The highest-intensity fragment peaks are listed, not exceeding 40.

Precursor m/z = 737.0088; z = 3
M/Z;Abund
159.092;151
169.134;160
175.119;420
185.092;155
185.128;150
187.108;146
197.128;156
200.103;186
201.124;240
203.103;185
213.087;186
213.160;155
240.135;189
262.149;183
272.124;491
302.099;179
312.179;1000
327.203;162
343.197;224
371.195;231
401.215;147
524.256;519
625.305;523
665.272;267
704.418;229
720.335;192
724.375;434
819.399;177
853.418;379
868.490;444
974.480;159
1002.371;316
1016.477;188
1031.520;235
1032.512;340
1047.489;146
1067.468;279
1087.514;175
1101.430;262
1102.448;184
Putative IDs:
1. TTSDM(ox)LALASDAYEVTPDHR - almost certain
Modified residues: oxidation on M5
Theoretical neutral mass: 2208.0005 Da
Precursor error: +1.9 ppm
Intensity explained: 53%
Source protein: UTP--glucose-1-phosphate uridylyltransferase (PANT1444_LOCUS7697, A0A7S0EEI2)
Species: Phaeocystis antarctica
Measured neutral mass: 2208.005 Da
Order taken from the database: S3-L6, A7-D11, P17-D18
Identified fragments: y1 = 175.119, b2-H2O = 185.092, internal-LA = 185.128, internal-VT = 201.124, b2 = 203.103, internal-PD = 213.087, b3-H2O = 272.124, y2 = 312.179, internal-ALAS = 343.197, y4 = 524.256, y5 = 625.305, b6 = 665.272, y6 = 724.375, y7 = 853.418, y8 = 1016.477, y9 = 1087.514

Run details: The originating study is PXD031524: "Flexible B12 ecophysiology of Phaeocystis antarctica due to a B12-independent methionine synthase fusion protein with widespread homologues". The specimen is from Phaeocystis antarctica. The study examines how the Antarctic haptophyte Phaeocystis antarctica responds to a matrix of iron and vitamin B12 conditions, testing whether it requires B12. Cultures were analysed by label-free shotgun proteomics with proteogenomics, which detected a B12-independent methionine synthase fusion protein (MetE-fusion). Proteolysis was carried out with trypsin. The instrument used was Q Exactive.